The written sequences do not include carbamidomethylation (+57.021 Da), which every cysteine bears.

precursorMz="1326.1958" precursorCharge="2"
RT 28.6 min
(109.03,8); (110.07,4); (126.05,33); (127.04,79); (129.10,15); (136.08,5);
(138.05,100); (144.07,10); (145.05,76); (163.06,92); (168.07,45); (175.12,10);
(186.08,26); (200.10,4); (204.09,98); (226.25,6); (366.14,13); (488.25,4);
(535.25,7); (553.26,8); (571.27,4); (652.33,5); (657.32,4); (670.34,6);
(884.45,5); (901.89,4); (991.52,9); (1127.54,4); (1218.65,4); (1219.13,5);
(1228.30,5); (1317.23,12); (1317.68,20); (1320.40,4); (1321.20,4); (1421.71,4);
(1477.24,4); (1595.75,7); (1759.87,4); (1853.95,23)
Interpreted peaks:
- 175.12: y1
- 553.26: b6-H2O
- 571.27: b6
- 652.33: b7-H2O
- 670.34: b7
- 884.45: b17-H2O++
- 991.52: y18++
- 1127.54: y10
- 1317.68: parent-NH3++
- 1853.95: y17
Candidates, best first: {"ESGPSLVKPSQTLSLTCTVSGFSLR": "60%"}

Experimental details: The protease used was trypsin. Instrument used: Orbitrap Exploris 480.